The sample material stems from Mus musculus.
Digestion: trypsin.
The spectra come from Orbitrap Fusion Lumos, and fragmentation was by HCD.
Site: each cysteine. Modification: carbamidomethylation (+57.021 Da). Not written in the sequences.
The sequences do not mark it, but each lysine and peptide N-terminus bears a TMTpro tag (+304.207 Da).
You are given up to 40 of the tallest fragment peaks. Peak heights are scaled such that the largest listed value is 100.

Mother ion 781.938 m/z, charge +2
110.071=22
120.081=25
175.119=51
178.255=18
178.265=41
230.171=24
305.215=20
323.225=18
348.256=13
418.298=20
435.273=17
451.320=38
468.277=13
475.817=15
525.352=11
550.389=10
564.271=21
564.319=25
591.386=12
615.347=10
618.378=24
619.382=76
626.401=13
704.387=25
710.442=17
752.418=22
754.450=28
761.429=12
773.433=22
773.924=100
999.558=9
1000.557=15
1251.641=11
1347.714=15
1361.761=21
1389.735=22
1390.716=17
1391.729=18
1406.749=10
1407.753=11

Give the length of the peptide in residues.
9 amino acid residues.

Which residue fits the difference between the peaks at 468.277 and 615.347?
The interval measures 147.070 and matches phenylalanine (F), residue mass 147.068.

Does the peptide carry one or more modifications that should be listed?
No modification to report.

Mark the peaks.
[(175.119, "y1 +R"), (435.273, "y3 +FL"), (564.319, "y4 +E"), (468.277, "b1 +Y"), (615.347, "b2 +F"), (999.558, "b5 +IRD"), (120.081, "Imm-F"), (305.215, "whole tag")]

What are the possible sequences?
YFIRDEFLR
Probability correct: 0.98

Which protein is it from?
Guanine nucleotide-binding protein G(s) subunit alpha isoforms XLas (Gnas, Q6R0H7), residues 1078 to 1086.

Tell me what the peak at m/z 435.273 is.
The m/z 435.273 peak is y3, meaning the last 3 residues (FLR), charge 1+.

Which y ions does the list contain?
y1, y3 and y4.

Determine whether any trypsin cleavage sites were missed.
1 left uncut: after R4.